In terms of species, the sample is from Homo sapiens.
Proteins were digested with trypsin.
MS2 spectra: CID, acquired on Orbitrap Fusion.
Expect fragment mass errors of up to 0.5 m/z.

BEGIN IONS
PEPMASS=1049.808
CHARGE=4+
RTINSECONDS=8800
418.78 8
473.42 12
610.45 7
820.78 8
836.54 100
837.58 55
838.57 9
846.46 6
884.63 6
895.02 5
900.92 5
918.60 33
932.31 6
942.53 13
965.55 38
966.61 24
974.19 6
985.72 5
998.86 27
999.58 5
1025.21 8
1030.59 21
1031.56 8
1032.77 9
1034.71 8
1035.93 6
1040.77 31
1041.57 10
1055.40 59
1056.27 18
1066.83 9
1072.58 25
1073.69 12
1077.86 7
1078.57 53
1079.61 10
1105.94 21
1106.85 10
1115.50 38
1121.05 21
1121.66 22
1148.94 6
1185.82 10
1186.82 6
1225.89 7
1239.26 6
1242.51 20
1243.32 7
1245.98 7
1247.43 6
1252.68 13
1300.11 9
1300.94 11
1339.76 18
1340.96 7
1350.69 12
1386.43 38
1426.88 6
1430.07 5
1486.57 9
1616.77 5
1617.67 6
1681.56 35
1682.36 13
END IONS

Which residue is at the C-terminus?
Lysine, written K.

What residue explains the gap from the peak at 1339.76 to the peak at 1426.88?
The step is 87.12; serine (S) has residue mass 87.03 and matches it.

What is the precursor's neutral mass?
First m/z − 1.00728, then × 4: 4195.203 Da.

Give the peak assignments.
610.45: y3 +FSK(tmt); 836.54: y5 +PE; 418.78: y5^2; 965.55: y6 +E; 1078.57: y7 +L; 1225.89: y8 +F; 1339.76: y9 +N; 1426.88: y10 +S; 820.78: b11^2; 884.63: b12^2 +Q; 998.86: b14^2 +DL; 1055.40: b15^2 +I; 1105.94: b16^2 +T; 1185.82: b17^2 +C(cam); 1242.51: b18^2 +L; 1300.11: b19^2 +D; 1350.69: b20^2 +T; 1486.57: b23^2 +ASN; 1616.77: b25^2 +FL; 837.58: y5+i; 966.61: y6+i; 1079.61: y7+i

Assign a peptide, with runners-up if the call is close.
(tmt)-GFLASYSVIDK(tmt)QDLITC(cam)LDTASNFLEPEFSK(tmt)
Confidence: 0.99

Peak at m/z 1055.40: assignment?
mz=1055.40; ion=b15^2; description=the first 15 residues (GFLASYSVIDKQDLI), charge 2+

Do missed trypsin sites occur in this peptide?
missed=1; after K11.

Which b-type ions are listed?
b11, b12, b14, b15, b16, b17, b18, b19, b20, b23 and b25.

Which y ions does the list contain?
y3, y5, y6, y7, y8, y9 and y10.